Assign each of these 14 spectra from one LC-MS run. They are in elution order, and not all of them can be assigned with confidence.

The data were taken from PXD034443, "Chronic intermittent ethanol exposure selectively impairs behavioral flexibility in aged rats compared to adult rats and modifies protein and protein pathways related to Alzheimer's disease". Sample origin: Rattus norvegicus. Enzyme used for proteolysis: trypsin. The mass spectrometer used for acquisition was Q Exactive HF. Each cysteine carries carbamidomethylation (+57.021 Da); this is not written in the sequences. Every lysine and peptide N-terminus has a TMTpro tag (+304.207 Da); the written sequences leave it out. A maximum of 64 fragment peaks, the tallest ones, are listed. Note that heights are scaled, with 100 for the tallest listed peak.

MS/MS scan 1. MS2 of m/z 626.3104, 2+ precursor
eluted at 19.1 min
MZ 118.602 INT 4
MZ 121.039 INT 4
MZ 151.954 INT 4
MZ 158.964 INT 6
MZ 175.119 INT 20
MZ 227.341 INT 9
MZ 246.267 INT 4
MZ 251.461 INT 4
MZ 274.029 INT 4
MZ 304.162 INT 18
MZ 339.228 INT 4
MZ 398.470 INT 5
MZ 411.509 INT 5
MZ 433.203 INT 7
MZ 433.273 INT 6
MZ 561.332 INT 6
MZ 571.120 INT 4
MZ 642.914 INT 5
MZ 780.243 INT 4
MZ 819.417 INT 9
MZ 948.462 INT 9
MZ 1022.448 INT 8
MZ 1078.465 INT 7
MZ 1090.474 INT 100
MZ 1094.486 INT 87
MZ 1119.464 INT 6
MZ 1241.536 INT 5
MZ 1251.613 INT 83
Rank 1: QQEEEER (99%)
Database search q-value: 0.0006
Explained peaks:
175.119: y1
304.162: y2
433.203: y3
433.273: b1
561.332: b2
819.417: b4
948.462: b5
1251.613: precursor

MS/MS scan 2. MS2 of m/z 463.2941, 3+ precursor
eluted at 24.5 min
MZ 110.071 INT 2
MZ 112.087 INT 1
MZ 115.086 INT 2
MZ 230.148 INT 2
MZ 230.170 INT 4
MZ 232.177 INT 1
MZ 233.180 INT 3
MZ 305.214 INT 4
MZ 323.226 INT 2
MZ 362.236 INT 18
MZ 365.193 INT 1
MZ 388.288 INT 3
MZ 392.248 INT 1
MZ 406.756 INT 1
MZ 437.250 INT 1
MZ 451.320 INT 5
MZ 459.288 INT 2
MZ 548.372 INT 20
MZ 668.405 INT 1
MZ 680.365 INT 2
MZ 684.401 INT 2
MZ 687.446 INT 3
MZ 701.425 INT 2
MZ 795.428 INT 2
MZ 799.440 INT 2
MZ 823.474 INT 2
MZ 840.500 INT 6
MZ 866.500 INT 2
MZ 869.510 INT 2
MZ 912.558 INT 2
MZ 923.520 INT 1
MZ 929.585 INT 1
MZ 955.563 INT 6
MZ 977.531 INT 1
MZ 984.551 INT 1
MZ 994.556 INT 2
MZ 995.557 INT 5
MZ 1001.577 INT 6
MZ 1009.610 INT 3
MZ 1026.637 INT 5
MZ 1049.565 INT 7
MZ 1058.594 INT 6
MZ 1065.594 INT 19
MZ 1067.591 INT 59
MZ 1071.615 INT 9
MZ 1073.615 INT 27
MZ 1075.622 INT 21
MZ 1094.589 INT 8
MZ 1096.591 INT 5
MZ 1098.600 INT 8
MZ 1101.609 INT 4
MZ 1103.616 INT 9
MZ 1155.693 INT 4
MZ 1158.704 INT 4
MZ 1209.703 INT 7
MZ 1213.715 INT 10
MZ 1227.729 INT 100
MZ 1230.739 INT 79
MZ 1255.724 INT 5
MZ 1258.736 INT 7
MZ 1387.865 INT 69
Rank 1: GPPQRPK (90%)
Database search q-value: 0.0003
Explained peaks:
112.087: R-NH3 immonium
305.214: tag ion
362.236: b1
451.320: y1
459.288: b2
548.372: y2
684.401: b4
687.446: y3-NH3
823.474: b5-NH3
840.500: b5
912.558: y5-NH3
929.585: y5
1009.610: y6-NH3
1026.637: y6
1387.865: precursor

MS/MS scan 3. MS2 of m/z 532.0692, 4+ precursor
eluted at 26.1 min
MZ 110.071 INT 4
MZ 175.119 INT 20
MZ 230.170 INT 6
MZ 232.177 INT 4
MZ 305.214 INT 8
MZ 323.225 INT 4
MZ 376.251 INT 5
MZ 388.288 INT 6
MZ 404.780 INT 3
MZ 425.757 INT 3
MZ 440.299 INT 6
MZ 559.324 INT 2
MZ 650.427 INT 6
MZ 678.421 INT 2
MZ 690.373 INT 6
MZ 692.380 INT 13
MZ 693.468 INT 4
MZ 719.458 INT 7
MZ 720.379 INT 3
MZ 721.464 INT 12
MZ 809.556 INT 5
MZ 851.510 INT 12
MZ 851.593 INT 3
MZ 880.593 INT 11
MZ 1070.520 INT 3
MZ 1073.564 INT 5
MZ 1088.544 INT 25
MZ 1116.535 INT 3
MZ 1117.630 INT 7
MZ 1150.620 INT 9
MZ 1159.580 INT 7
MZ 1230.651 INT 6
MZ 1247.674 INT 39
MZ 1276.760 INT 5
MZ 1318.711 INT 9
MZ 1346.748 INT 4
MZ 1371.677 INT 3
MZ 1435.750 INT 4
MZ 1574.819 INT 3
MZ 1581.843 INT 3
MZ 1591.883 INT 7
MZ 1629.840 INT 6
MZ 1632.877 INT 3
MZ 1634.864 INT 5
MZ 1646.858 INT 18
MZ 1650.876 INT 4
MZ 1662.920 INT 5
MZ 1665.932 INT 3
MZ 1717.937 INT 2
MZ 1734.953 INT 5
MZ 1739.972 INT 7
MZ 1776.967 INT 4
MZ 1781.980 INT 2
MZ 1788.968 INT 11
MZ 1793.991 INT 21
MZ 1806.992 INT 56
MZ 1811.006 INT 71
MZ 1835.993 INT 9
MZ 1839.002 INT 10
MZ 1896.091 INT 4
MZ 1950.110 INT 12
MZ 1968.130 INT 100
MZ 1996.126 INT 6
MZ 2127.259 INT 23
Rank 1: AKAPPSDKQDR (90%)
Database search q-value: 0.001; From protein: Heat shock 70 kDa protein 4L (Hspa4l, F7F2F3); Protein's organism: Rattus norvegicus
Explained peaks:
175.119: y1
305.214: tag ion
376.251: b1
404.780: b2++
425.757: y4++
440.299: b3++
851.593: a3

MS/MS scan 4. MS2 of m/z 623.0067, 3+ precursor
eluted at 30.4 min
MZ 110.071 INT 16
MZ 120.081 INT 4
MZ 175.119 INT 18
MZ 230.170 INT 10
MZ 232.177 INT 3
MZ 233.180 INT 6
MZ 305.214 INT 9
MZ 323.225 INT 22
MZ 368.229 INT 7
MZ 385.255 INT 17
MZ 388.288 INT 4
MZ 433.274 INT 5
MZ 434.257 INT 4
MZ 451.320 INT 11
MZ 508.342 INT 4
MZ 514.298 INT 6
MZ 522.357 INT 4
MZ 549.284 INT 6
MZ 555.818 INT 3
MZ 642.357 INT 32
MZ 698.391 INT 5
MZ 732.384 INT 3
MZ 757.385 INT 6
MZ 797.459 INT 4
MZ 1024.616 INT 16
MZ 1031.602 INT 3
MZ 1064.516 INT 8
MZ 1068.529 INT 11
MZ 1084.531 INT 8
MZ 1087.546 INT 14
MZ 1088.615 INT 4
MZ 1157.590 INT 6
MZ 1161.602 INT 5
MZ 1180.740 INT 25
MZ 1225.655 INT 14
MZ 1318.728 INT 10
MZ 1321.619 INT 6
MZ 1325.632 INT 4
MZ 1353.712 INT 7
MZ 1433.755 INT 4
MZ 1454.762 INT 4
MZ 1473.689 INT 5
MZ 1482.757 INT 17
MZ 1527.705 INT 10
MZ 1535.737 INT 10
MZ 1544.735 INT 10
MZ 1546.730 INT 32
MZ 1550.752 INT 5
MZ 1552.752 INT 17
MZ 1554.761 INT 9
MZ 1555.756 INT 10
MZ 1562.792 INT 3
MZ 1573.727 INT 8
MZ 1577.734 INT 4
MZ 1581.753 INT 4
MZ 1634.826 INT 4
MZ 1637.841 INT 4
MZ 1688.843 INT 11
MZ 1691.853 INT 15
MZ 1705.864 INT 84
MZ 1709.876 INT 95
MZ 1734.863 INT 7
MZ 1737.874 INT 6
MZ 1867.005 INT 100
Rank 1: EDKEDQEPIR (99%)
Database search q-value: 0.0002; From protein: Myelin transcription factor 1-like protein (Myt1l, P70475); Protein's organism: Rattus norvegicus
Explained peaks:
175.119: y1
305.214: tag ion
368.229: y3-NH3
385.255: y3
434.257: b1
514.298: y4
549.284: b2
555.818: b4++
642.357: y5
757.385: y6
1225.655: b5
1318.728: y8
1353.712: b6
1433.755: y9
1454.762: a7
1482.757: b7
1562.792: b8-NH3
1867.005: precursor

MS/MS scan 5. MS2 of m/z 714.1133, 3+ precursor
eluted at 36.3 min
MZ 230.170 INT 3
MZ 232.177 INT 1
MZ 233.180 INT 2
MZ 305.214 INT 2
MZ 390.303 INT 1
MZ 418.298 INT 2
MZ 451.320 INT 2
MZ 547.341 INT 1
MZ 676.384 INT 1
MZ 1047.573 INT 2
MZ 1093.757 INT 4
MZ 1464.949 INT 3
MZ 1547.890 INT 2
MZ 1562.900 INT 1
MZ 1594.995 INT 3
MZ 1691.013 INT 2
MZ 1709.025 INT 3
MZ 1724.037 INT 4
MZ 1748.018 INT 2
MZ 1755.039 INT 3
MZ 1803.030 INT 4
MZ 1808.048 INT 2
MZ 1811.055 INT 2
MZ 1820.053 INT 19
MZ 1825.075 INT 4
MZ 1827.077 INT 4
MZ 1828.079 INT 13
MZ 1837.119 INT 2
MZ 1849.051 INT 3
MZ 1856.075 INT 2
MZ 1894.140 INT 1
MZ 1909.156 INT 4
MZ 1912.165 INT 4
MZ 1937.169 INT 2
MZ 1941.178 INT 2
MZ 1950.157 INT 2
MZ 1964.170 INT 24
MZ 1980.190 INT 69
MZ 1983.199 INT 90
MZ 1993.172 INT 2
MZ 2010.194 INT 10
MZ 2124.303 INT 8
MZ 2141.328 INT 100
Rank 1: IEETNRPLKK (90%)
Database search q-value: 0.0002; From protein: non-specific serine/threonine protein kinase (Tnik, A0A0G2K490); Protein's organism: Rattus norvegicus
Explained peaks:
305.214: tag ion
390.303: a1
418.298: b1
451.320: y1
547.341: b2
676.384: b3
1047.573: b6
1093.757: y4
1464.949: y7

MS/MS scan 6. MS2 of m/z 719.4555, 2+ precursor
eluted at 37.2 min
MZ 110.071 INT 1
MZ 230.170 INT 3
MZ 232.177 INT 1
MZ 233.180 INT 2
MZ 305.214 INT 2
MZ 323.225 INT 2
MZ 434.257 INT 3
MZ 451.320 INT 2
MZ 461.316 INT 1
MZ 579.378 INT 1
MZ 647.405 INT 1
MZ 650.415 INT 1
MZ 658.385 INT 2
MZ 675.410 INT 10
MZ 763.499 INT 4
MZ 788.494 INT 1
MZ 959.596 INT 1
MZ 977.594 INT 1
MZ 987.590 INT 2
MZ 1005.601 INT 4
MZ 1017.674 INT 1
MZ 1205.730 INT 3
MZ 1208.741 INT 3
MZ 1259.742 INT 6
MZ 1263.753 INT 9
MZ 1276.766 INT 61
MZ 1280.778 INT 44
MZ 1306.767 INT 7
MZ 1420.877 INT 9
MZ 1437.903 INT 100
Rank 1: RVDLAGAK (90%)
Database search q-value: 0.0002
Explained peaks:
305.214: tag ion
451.320: y1
461.316: b1
579.378: y3
650.415: y4
658.385: b3-NH3
675.410: b3
763.499: y5
788.494: b4
959.596: a7
977.594: y7
987.590: b7
1437.903: precursor

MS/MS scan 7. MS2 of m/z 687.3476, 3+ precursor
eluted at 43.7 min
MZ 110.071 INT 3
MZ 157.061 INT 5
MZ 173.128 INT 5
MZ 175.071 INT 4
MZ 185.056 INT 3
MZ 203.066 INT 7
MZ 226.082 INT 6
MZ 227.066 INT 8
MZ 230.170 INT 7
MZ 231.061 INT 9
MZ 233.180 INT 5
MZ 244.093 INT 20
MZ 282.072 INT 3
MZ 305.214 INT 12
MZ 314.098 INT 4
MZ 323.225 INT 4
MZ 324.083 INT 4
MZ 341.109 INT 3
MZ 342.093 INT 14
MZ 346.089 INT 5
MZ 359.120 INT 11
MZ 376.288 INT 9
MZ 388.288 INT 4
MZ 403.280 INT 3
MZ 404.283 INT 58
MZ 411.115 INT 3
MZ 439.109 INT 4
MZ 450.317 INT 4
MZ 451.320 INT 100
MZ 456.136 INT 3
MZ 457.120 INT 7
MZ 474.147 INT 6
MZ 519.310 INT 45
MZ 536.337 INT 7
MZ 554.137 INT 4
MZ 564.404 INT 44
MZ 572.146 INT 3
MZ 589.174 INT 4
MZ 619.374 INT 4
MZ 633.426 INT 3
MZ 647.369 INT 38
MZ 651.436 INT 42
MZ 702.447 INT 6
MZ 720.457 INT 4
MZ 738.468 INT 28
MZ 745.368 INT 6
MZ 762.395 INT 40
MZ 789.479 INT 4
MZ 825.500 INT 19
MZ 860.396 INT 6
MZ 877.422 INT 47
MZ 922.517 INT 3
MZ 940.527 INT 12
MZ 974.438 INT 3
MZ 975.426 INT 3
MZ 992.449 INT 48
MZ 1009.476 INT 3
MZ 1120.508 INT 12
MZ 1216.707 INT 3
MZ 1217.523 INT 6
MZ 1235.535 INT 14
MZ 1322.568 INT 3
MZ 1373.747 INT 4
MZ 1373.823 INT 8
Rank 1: VDQDDDQDSSSLK (99%)
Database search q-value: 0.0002
Explained peaks:
157.061: internal SS-H2O
175.071: internal SS
185.056: internal DS-H2O
203.066: internal DS
231.061: internal DD
244.093: internal DQ
305.214: tag ion
346.089: internal DDD
359.120: internal DQD
376.288: a1
404.283: b1
451.320: y1
474.147: internal DQDD
519.310: b2
564.404: y2
619.374: a3
633.426: y3-H2O
647.369: b3
651.436: y3
720.457: y4-H2O
738.468: y4
745.368: b4-NH3
762.395: b4
825.500: y5
860.396: b5-NH3
877.422: b5
922.517: y6-H2O
940.527: y6
974.438: b6-H2O
975.426: b6-NH3
992.449: b6
1120.508: b7
1217.523: b8-H2O
1235.535: b8
1322.568: b9

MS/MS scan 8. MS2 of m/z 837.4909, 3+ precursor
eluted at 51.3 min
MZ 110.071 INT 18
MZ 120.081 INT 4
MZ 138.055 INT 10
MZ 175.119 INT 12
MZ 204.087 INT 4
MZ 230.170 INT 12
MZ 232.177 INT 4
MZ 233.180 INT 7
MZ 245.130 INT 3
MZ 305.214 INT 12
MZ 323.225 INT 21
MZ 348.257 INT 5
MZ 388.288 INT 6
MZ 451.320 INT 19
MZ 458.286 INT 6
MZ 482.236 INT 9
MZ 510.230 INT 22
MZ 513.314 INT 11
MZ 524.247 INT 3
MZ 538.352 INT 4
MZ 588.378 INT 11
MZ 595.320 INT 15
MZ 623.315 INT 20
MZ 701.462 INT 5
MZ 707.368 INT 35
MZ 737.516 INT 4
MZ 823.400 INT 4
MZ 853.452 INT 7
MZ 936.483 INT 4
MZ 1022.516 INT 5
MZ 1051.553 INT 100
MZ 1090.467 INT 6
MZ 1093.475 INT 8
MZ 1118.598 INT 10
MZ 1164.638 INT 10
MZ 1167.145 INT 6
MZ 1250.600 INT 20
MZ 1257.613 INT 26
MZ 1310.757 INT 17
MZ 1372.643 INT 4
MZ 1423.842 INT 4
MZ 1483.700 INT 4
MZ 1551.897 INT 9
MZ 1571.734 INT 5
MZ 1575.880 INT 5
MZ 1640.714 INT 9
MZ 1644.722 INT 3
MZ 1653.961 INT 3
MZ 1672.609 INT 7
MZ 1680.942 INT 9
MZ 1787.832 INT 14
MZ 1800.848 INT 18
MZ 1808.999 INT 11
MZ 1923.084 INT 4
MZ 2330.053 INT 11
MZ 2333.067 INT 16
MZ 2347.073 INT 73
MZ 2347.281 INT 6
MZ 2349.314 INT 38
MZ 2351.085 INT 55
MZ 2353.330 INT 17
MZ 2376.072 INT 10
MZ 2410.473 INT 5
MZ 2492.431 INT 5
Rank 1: KVMSQEIQEQLHK (90%)
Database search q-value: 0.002
Explained peaks:
110.071: H immonium
305.214: tag ion
451.320: y1
588.378: y2
701.462: y3
737.516: b1
1923.084: b11

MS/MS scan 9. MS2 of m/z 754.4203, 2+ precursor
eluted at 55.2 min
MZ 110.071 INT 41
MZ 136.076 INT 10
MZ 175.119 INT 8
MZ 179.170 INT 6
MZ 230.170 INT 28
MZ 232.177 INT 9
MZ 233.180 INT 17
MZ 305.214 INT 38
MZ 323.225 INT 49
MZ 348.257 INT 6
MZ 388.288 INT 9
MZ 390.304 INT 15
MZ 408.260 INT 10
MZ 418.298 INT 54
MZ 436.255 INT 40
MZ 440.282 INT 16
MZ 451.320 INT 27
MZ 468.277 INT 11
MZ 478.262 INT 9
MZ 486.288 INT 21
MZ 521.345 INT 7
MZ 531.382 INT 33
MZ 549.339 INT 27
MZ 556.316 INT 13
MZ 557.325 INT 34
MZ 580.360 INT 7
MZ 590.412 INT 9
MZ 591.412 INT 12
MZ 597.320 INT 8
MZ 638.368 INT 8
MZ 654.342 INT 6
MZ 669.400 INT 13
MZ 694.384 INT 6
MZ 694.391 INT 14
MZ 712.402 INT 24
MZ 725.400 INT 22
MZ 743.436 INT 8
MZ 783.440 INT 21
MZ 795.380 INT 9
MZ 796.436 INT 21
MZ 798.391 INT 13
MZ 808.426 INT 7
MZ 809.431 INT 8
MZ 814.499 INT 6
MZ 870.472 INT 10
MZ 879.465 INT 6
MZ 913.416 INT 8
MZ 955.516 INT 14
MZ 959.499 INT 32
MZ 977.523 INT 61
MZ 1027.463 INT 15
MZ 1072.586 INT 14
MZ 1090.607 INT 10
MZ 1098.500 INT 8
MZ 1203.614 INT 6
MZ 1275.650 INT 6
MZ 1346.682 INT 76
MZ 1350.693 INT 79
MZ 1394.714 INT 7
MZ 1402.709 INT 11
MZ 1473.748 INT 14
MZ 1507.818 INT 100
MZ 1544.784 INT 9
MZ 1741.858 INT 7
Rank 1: MIYEESK (85%) / other (15%)
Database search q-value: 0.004; From protein: Cyclic AMP-responsive element-binding protein 5 (Creb5, A0ABK0LPZ0); Protein's organism: Rattus norvegicus
Explained peaks:
136.076: Y immonium
305.214: tag ion
408.260: a1
436.255: b1
451.320: y1
521.345: a2
549.339: b2
694.391: b3-H2O
712.402: b3
796.436: y4
959.499: y5
1072.586: y6

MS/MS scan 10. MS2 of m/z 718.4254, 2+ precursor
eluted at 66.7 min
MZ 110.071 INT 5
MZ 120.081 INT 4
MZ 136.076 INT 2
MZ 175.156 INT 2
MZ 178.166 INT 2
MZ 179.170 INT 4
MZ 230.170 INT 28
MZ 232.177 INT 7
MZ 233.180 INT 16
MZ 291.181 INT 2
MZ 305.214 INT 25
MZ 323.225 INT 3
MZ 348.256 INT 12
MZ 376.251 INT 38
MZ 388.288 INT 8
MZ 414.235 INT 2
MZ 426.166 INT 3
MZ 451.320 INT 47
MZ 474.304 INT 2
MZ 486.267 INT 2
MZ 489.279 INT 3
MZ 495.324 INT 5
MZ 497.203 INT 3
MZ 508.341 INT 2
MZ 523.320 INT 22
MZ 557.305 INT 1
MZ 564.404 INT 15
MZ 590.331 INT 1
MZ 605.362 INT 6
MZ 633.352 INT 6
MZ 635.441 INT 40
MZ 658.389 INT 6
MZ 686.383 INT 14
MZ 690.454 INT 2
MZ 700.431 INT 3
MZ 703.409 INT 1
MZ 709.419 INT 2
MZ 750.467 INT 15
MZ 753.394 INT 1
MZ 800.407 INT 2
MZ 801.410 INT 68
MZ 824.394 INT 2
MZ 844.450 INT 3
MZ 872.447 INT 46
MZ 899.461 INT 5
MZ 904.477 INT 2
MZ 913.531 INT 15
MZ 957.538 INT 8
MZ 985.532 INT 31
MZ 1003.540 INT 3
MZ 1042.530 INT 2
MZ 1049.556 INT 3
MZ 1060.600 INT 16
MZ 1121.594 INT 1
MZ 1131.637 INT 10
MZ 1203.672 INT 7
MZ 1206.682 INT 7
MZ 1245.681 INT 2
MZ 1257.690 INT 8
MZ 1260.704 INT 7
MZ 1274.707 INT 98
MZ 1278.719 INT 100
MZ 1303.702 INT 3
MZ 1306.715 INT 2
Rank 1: AFYDAIK (99%)
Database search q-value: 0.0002; From protein: Gamma-aminobutyric acid type B receptor subunit 2 (Gabbr2, O88871); Protein's organism: Rattus norvegicus
Explained peaks:
120.081: F immonium
136.076: Y immonium
305.214: tag ion
348.256: a1
376.251: b1
426.166: internal FYD
451.320: y1
495.324: a2
497.203: internal FYDA
523.320: b2
564.404: y2
635.441: y3
658.389: a3
686.383: b3
709.419: precursor-H2O++
750.467: y4
801.410: b4
844.450: a5
872.447: b5
913.531: y5
957.538: a6
985.532: b6
1060.600: y6

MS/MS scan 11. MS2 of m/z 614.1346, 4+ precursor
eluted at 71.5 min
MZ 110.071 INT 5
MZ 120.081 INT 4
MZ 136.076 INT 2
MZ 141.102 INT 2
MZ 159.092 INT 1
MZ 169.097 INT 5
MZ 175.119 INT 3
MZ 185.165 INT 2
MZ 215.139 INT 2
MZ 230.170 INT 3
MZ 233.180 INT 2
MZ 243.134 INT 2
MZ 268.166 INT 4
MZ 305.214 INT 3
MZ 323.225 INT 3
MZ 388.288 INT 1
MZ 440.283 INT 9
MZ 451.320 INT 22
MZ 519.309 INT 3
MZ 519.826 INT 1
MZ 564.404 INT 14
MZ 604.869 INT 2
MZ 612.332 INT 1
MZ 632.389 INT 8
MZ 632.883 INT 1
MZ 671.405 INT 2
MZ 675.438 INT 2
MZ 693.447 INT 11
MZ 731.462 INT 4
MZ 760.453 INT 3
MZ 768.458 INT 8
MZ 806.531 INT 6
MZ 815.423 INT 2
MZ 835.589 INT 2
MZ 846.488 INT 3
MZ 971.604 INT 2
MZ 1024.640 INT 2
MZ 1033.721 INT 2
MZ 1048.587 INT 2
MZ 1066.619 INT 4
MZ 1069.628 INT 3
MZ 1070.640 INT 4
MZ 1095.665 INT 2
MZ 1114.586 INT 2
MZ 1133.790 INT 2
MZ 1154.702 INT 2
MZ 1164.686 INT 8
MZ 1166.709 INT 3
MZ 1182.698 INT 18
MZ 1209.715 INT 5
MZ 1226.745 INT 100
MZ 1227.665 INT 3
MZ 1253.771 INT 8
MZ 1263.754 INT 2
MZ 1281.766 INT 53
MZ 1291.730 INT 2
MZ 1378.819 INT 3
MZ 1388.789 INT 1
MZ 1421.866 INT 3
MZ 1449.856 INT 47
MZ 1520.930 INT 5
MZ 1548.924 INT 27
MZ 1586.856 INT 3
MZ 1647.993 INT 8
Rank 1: TKAEGSVPAVVIEIK (99%)
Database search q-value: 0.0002; From protein: Proton-coupled zinc antiporter SLC30A1 (Slc30a1, Q62720); Protein's organism: Rattus norvegicus
Explained peaks:
141.102: internal PA-CO
169.097: internal PA
215.139: internal IE-CO
243.134: internal IE
268.166: internal VPA
305.214: tag ion
451.320: y1
519.826: b4++
564.404: y2
675.438: y3-H2O
693.447: y3
806.531: y4
1024.640: y14++
1095.665: b5
1154.702: a6
1164.686: b6-H2O
1182.698: b6
1253.771: a7
1263.754: b7-H2O
1281.766: b7
1378.819: b8
1421.866: a9
1449.856: b9
1520.930: a10
1548.924: b10
1647.993: b11

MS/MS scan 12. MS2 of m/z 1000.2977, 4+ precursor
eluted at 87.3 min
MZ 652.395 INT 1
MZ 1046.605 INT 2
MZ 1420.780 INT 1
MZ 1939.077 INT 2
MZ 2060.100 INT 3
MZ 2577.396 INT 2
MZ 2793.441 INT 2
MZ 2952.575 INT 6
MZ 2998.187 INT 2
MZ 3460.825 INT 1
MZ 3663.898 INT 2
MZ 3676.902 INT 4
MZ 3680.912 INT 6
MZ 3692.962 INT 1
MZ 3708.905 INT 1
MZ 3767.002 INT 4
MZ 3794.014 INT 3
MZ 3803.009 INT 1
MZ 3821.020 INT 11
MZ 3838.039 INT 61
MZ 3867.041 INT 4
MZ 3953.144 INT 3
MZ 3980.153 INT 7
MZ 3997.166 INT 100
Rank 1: GLEILTDMSRPVQLSDRETLLNSATTSLNSK (60%) / other (40%)
Explained peaks:
652.395: y3
1046.605: b7
1420.780: b10
1939.077: y15
2060.100: b16
2952.575: y24
3460.825: b29

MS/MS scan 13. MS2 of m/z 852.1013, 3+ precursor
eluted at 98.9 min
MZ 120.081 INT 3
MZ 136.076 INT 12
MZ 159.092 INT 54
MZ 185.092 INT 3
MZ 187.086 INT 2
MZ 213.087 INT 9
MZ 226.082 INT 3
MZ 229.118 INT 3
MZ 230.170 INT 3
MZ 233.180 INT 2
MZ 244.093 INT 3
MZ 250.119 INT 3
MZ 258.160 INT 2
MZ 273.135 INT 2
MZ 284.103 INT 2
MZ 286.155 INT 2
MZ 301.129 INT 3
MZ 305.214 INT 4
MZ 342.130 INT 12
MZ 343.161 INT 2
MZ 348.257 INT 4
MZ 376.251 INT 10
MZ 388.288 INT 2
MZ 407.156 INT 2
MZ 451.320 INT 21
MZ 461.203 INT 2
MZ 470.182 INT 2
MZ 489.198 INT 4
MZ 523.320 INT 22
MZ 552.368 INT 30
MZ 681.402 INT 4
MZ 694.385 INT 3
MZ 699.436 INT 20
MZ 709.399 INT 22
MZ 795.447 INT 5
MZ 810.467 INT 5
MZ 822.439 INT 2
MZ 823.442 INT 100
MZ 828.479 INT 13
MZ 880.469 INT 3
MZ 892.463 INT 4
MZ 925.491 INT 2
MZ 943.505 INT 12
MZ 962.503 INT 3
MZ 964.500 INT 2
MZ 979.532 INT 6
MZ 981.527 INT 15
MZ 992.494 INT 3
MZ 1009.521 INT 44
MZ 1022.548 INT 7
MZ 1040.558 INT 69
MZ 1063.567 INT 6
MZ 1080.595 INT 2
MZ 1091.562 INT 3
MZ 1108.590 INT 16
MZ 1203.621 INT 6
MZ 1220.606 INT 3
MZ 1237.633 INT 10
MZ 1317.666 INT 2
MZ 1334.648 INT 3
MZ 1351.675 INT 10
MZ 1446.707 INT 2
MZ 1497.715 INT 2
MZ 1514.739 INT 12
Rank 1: AFWNWVENYPDEFTK (99%)
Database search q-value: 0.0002; From protein: Neurofibromin (Nf1, P97526); Protein's organism: Rattus norvegicus
Explained peaks:
120.081: F immonium
136.076: Y immonium
159.092: W immonium
185.092: internal PD-CO
213.087: internal PD
226.082: internal EN-H2O
229.118: internal VE
244.093: internal EN
258.160: internal WV-CO
273.135: internal WN-CO
286.155: internal WV
301.129: internal WN
305.214: tag ion
342.130: internal PDE
343.161: internal VEN
348.257: a1
376.251: b1
407.156: internal ENY
451.320: y1
489.198: internal PDEF
523.320: b2
552.368: y2
681.402: a3
699.436: y3
709.399: b3
795.447: a4
810.467: y4-H2O
823.442: b4
828.479: y4
925.491: y5-H2O
943.505: y5
981.527: a5
992.494: b5-NH3
1009.521: b5
1022.548: y6-H2O
1040.558: y6
1080.595: a6
1091.562: b6-NH3
1108.590: b6
1203.621: y7
1220.606: b7-NH3
1237.633: b7
1317.666: y8
1334.648: b8-NH3
1351.675: b8
1446.707: y9
1497.715: b9-NH3
1514.739: b9

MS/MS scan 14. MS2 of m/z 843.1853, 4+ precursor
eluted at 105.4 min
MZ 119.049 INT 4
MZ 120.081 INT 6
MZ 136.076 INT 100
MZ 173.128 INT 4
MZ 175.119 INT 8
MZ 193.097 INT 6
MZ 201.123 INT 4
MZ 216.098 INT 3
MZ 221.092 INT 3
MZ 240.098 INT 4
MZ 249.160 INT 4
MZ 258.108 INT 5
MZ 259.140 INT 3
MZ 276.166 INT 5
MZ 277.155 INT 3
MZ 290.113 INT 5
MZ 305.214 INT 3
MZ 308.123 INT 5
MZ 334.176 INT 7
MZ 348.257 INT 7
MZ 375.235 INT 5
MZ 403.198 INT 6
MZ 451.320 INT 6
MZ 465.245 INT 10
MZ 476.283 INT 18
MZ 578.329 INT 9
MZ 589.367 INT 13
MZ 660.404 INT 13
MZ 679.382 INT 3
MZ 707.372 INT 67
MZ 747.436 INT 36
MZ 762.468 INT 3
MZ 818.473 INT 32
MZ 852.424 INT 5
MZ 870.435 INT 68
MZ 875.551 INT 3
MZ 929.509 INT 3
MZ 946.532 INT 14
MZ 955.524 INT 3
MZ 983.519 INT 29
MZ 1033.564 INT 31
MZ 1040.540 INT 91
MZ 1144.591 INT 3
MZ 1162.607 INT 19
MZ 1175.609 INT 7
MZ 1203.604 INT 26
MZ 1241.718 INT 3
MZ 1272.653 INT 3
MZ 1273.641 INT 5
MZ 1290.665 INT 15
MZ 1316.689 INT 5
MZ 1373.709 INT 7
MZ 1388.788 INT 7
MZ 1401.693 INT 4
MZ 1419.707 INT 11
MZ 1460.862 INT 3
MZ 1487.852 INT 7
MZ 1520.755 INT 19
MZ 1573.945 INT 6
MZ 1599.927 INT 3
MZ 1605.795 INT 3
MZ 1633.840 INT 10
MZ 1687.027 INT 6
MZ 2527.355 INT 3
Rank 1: CLEYLGYLGYSILTEQESQASAITVTR (99%)
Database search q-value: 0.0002; From protein: Mitochondrial Rho GTPase (Rhot1, A1L1L6); Protein's organism: Rattus norvegicus
Explained peaks:
136.076: Y immonium
173.128: internal SI-CO
175.119: y1
193.097: internal GY-CO
201.123: internal SI
216.098: internal SQ
221.092: internal GY
240.098: internal EQ-H2O
249.160: internal YL-CO
258.108: internal EQ
259.140: y2-NH3
276.166: y2
277.155: internal YL
290.113: internal GYS-H2O
305.214: tag ion
308.123: internal GYS
334.176: internal YLG
375.235: y3
465.245: b1
476.283: y4
578.329: b2
589.367: y5
660.404: y6
679.382: a3
707.372: b3
747.436: y7
818.473: y8
852.424: b4-H2O
870.435: b4
929.509: y9-NH3
946.532: y9
955.524: a5
983.519: b5
1033.564: y10
1040.540: b6
1144.591: y11-H2O
1162.607: y11
1175.609: a7
1203.604: b7
1272.653: y12-H2O
1273.641: y12-NH3
1290.665: y12
1316.689: b8
1373.709: b9
1401.693: y13-H2O
1419.707: y13
1520.755: y14
1605.795: b11-H2O
1633.840: y15